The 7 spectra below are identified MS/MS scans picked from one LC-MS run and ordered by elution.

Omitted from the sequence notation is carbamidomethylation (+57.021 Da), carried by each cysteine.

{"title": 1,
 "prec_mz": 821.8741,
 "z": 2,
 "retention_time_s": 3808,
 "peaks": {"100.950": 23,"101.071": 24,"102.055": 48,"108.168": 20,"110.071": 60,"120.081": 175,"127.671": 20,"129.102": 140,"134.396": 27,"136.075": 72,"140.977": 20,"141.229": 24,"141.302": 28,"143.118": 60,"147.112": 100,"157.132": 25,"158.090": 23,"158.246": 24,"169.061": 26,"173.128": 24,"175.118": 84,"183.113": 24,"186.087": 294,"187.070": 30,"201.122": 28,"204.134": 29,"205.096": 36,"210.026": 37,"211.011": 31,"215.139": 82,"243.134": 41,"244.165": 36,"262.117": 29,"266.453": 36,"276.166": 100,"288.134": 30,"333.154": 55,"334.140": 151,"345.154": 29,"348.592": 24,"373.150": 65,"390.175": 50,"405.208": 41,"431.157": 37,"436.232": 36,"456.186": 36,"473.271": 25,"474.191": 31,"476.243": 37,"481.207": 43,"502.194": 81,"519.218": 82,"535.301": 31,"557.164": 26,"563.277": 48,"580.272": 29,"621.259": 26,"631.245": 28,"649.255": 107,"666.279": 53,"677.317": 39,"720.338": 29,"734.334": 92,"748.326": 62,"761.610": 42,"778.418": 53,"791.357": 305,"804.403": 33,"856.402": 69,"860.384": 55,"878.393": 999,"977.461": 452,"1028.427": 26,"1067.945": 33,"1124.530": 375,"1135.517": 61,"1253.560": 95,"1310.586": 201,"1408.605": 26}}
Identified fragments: 102.055 -> imm(E); 120.081 -> imm(F); 158.090 -> a2; 169.061 -> b2-17; 175.118 -> y1; 186.087 -> b2; 187.070 -> int GE; 205.096 -> int FG; 262.117 -> int NF; 276.166 -> y2; 333.154 -> b3; 334.140 -> int FGE; 373.150 -> b4-17; 390.175 -> b4; 405.208 -> y3; 476.243 -> y4; 481.207 -> int FGEF; 502.194 -> b5-17; 519.218 -> b5; 563.277 -> y5; 649.255 -> b6-17; 666.279 -> b6; 677.317 -> y6; 720.338 -> y14-18^2; 734.334 -> y7; 748.326 -> b7-17; 791.357 -> y8; 860.384 -> y9-18; 878.393 -> y9; 977.461 -> y10; 1124.530 -> y11; 1253.560 -> y12; 1310.586 -> y13
Peptide candidates:
1. ANFGEFVSGGNSAETR (99%)
PTMs: none
Precursor error: -2.8 ppm
Bonds covered: 14 of 15

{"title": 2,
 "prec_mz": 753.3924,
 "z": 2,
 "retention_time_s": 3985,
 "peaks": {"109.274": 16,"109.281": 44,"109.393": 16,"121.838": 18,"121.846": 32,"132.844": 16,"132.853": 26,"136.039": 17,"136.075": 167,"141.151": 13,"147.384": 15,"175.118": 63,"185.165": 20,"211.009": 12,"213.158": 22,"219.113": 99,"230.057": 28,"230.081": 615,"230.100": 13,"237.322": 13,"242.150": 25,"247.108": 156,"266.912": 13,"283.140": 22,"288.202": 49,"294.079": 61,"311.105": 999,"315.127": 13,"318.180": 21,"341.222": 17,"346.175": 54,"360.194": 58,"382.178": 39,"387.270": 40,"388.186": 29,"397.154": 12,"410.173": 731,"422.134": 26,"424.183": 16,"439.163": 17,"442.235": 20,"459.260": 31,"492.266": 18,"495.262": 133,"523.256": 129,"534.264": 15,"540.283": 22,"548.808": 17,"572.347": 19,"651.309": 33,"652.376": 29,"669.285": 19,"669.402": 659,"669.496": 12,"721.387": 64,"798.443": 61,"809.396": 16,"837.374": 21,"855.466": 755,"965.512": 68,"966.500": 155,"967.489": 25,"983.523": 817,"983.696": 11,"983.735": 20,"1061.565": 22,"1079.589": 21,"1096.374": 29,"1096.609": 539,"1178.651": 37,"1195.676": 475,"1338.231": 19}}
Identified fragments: 136.075 -> imm(Y); 175.118 -> y1; 185.165 -> int VI-28; 213.158 -> int VI; 242.150 -> int IQ; 247.108 -> b2-64; 283.140 -> int PGQ; 288.202 -> y2; 311.105 -> b2; 315.127 -> int QGE; 346.175 -> b3-64; 360.194 -> int M[Oxidation]VI; 382.178 -> a3; 387.270 -> y3; 410.173 -> b3; 459.260 -> b4-64; 492.266 -> y9^2; 495.262 -> a4; 523.256 -> b4; 548.808 -> y10^2; 572.347 -> y5; 651.309 -> b5; 652.376 -> y6-17; 669.402 -> y6; 721.387 -> precursor-64^2; 798.443 -> y7; 837.374 -> b7; 855.466 -> y8; 965.512 -> y9-18; 966.500 -> y9-17; 983.523 -> y9; 1079.589 -> y10-17; 1096.609 -> y10; 1178.651 -> y11-17; 1195.676 -> y11
Peptide candidates:
1. YM[Oxidation]VIQGEPGQVLR (99%)
PTMs: oxidation on M2
Precursor error: -0.4 ppm
Bonds covered: 10 of 12

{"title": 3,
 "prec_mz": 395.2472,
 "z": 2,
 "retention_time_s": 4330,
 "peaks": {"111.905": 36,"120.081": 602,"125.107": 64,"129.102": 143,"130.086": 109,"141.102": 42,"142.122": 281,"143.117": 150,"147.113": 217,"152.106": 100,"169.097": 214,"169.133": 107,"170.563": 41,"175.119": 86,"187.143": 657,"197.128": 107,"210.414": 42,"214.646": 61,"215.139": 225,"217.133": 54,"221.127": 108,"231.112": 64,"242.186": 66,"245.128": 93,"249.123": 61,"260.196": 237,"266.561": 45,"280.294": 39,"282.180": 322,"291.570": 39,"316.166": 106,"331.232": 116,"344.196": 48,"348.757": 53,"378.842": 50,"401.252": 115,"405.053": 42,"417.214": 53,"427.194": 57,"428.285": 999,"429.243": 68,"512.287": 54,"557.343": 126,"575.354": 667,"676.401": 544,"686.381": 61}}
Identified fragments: 120.081 -> imm(F); 129.102 -> y1-18; 130.086 -> y1-17; 141.102 -> int PA-28; 147.113 -> y1; 169.097 -> int PA; 187.143 -> a2; 197.128 -> b2-18; 214.646 -> y4^2; 215.139 -> b2; 217.133 -> int FP-28; 221.127 -> int TF-28; 231.112 -> int TF-18; 242.186 -> y2-18; 245.128 -> int FP; 249.123 -> int TF; 260.196 -> y2; 282.180 -> int PAL; 316.166 -> int FPA; 331.232 -> y3; 344.196 -> b3-18; 417.214 -> int TFPA; 428.285 -> y4; 512.287 -> b5-18; 575.354 -> y5; 676.401 -> y6
Peptide candidates:
1. LTFPALK (99%)
PTMs: none
Precursor error: +0.3 ppm
Bonds covered: 6 of 6
Source protein: CTLH domain-containing protein (AXG93_392s1340, A0A176WRY7)

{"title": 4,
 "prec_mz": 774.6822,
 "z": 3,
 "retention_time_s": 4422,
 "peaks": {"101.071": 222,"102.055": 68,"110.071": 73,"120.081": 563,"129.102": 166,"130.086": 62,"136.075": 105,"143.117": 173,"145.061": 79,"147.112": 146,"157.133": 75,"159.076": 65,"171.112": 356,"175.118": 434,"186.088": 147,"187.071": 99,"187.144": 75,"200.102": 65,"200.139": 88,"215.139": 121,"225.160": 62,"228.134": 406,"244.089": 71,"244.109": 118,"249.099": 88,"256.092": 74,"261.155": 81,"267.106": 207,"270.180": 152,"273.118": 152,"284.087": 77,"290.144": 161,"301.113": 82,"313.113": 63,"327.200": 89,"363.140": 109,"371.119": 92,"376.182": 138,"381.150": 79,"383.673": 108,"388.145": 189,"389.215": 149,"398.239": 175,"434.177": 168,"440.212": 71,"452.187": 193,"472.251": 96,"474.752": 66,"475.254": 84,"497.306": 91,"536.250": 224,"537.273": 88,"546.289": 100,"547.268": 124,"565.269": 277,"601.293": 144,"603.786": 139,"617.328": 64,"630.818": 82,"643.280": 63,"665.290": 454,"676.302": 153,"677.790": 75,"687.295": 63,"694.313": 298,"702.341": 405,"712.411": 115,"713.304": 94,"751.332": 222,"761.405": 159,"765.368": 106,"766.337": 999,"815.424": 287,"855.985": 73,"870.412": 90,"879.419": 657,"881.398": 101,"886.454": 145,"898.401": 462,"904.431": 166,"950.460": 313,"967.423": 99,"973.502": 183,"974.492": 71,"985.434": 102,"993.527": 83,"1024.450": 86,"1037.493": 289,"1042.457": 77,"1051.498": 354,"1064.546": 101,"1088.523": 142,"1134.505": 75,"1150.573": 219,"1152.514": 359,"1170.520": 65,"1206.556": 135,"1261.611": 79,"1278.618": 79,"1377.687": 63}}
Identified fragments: 101.071 -> imm(Q); 102.055 -> a1; 110.071 -> imm(H); 120.081 -> imm(F); 145.061 -> int SG; 159.076 -> int SA; 175.118 -> y1; 186.088 -> int NA; 187.071 -> int EG; 187.144 -> int LT-28; 215.139 -> int LT; 249.099 -> b2-18; 267.106 -> b2; 273.118 -> y2-17; 290.144 -> y2; 301.113 -> int GQD; 363.140 -> b3-18; 381.150 -> b3; 383.673 -> y6^2; 388.145 -> int SGQD; 389.215 -> y3; 434.177 -> b4-18; 440.212 -> y7^2; 452.187 -> b4; 472.251 -> y4-64; 536.250 -> y4; 537.273 -> a5; 547.268 -> b5-18; 565.269 -> b5; 601.293 -> y5-64; 643.280 -> b12^2; 665.290 -> y5; 676.302 -> b6-18; 677.790 -> b13-18^2; 694.313 -> b6; 702.341 -> y6-64; 713.304 -> b14-18^2; 751.332 -> b7; 766.337 -> y6; 815.424 -> y7-64; 870.412 -> a8; 879.419 -> y7; 886.454 -> y8-64; 898.401 -> b8; 950.460 -> y8; 967.423 -> b18^2; 985.434 -> b9; 1024.450 -> b10-18; 1037.493 -> y9; 1042.457 -> b10; 1088.523 -> y10-64; 1134.505 -> y10-18; 1152.514 -> y10; 1170.520 -> b11
Peptide candidates:
1. EHNALEGFSGQDSALTEM[Oxidation]VDR (99%)
PTMs: oxidation on M18
Precursor error: +0.8 ppm
Bonds covered: 19 of 20
Source protein: urease (AXG93_2253s1060, A0A176VU74)
Apparently also in the isolation window: AVVQVFEGTAGIDNK (2+), giving 147.112 -> y1; 171.112 -> b2; 261.155 -> y2; 270.180 -> b3; 376.182 -> y3; 398.239 -> b4; 497.306 -> b5; 546.289 -> y5; 617.328 -> y6; 904.431 -> y9; 1051.498 -> y10; 1150.573 -> y11; 1377.687 -> y13

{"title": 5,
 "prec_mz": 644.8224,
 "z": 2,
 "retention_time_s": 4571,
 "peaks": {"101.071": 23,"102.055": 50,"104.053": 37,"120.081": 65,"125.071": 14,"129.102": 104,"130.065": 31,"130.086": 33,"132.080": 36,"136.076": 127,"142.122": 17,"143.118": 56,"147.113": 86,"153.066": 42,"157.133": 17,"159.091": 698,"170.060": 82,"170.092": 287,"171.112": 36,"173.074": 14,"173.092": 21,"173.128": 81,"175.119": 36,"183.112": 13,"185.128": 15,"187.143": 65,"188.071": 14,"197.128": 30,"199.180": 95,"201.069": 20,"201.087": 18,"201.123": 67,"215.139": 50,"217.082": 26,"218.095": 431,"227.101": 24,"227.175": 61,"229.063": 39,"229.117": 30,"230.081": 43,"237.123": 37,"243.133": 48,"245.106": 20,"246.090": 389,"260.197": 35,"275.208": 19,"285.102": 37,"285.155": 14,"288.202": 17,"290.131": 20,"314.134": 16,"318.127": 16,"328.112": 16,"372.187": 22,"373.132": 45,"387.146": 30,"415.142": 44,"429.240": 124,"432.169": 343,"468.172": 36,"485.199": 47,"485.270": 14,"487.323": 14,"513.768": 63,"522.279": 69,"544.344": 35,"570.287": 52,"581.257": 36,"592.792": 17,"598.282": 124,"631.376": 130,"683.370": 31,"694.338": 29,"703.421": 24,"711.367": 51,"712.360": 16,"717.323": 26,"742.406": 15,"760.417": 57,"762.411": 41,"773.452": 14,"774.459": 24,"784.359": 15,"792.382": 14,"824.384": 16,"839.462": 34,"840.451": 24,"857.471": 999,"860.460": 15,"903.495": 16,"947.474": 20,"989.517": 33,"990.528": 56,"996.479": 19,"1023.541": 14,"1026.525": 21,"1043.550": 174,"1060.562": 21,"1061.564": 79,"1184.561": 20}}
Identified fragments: 102.055 -> imm(E); 104.053 -> imm(M); 129.102 -> y1-18; 130.086 -> y1-17; 147.113 -> y1; 159.091 -> imm(W); 199.180 -> int IL-28; 217.082 -> int ES; 218.095 -> a2; 227.101 -> int PE; 227.175 -> int IL; 229.063 -> b2-17; 246.090 -> b2; 260.197 -> y2; 285.155 -> int GNI; 290.131 -> int MW-28; 314.134 -> int PES; 318.127 -> int MW; 372.187 -> int SGNI; 415.142 -> b3-17; 429.240 -> y8^2; 432.169 -> b3; 485.199 -> int PESGN; 487.323 -> y4; 513.768 -> y9-17^2; 522.279 -> y9^2; 544.344 -> y5; 598.282 -> int PESGNI; 631.376 -> y6; 742.406 -> y7-18; 760.417 -> y7; 839.462 -> y8-18; 840.451 -> y8-17; 857.471 -> y8; 1026.525 -> y9-17; 1043.550 -> y9
Peptide candidates:
1. NMWPESGNILK (99%)
PTMs: none
Precursor error: +1.6 ppm
Bonds covered: 8 of 10
Source protein: SMP-30/Gluconolactonase/LRE-like region domain-containing protein (AXG93_4034s1000, A0A176WNF5)

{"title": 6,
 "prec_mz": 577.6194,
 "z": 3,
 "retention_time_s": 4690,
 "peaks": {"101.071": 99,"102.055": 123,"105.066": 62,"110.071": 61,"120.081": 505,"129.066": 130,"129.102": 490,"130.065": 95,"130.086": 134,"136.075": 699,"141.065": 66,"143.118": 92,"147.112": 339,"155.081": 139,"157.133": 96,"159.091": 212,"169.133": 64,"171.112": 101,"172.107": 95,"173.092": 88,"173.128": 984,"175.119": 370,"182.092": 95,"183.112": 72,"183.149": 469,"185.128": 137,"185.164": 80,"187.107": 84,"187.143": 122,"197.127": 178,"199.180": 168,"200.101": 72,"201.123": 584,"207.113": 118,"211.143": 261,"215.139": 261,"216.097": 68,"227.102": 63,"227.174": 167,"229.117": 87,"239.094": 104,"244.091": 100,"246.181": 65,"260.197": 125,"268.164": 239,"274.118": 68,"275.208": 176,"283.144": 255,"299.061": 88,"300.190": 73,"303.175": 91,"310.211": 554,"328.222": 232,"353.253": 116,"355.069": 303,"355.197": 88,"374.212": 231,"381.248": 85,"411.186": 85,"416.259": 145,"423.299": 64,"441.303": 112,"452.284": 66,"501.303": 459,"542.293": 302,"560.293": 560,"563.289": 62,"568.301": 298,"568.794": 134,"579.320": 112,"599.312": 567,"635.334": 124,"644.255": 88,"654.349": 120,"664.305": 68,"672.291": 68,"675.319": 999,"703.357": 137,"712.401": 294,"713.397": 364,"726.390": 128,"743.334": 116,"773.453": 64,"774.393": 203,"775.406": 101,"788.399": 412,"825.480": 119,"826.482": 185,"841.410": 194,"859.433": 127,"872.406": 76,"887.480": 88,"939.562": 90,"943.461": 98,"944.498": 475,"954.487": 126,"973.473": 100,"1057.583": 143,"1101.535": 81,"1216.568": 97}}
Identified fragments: 101.071 -> imm(Q); 159.091 -> imm(W); 173.128 -> a2; 175.119 -> y1; 183.112 -> b2-18; 201.123 -> b2; 244.091 -> int DGA; 300.190 -> b3; 303.175 -> y2; 374.212 -> y3; 560.293 -> y4; 664.305 -> y12-17^2; 675.319 -> y5; 788.399 -> y6; 859.433 -> y7; 872.406 -> b9; 973.473 -> y8; 1101.535 -> y10; 1216.568 -> y11
Peptide candidates:
1. SIVSQDGANALDWAQR (99%)
PTMs: none
Precursor error: -1.1 ppm
Bonds covered: 12 of 15

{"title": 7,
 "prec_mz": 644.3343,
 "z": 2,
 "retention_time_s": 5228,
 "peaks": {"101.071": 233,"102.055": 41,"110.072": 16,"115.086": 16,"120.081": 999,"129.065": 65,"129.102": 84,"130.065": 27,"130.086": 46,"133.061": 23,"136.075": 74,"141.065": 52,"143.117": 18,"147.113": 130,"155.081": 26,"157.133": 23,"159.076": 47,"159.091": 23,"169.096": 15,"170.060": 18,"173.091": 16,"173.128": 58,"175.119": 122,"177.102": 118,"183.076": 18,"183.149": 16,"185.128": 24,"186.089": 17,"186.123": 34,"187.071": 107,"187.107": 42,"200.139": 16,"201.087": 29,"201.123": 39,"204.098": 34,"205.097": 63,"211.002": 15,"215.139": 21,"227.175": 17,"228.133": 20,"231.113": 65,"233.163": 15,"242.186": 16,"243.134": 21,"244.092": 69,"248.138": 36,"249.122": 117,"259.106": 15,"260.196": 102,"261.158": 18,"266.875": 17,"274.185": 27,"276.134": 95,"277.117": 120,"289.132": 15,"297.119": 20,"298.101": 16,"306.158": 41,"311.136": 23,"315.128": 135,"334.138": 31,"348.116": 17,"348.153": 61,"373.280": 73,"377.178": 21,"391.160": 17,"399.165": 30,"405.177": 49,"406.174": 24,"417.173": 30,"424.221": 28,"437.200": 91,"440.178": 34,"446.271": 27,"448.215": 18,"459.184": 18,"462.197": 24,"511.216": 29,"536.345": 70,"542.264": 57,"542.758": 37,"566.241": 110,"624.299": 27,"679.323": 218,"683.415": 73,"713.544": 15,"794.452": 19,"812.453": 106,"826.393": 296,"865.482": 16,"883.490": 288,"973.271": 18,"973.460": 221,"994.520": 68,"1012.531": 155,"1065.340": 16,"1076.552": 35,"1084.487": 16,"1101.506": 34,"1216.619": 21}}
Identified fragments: 101.071 -> a2; 102.055 -> imm(E); 120.081 -> imm(F); 129.065 -> b2; 129.102 -> y1-18; 130.086 -> y1-17; 136.075 -> imm(Y); 147.113 -> y1; 173.091 -> int EA-28; 177.102 -> int GF-28; 183.076 -> int EA-18; 201.087 -> int EA; 205.097 -> int GF; 227.175 -> int LL; 242.186 -> y2-18; 248.138 -> a3; 249.122 -> int FE-28; 259.106 -> int FE-18; 260.196 -> y2; 276.134 -> b3; 277.117 -> int FE; 311.136 -> int FY; 334.138 -> int GFE; 348.153 -> int FEA; 373.280 -> y3; 377.178 -> a4; 405.177 -> b4; 424.221 -> int FYL; 440.178 -> int EFY; 511.216 -> int AEFY; 536.345 -> y4; 683.415 -> y5; 812.453 -> y6; 865.482 -> y7-18; 883.490 -> y7; 994.520 -> y8-18; 1012.531 -> y8; 1216.619 -> y10
Peptide candidates:
1. AGFEAEFYLLK (99%)
PTMs: none
Precursor error: -0.5 ppm
Bonds covered: 10 of 10
Source protein: GS catalytic domain-containing protein (Mp_5g24520, A0AAF6BLV0)

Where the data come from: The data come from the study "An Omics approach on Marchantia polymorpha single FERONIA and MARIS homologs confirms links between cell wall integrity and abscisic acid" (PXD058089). The sample was sourced from Marchantia polymorpha. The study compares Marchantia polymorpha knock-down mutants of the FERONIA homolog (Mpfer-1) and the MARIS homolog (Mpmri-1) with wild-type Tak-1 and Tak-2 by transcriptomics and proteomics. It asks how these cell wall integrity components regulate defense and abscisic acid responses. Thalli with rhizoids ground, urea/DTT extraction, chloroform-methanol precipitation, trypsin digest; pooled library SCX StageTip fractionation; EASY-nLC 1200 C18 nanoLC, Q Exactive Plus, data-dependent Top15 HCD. Conditions of this sample: run type: fraction series; material: thallus with rhizoids; pooled conditions: Tak-1, Tak-2, Mpfer-1, Mpmri-1; extract: strong cation exchange fractionation; fraction: SCX fraction 7. Proteins were subjected to digestion with trypsin. Which instrument and fragmentation? Q Exactive Plus and HCD.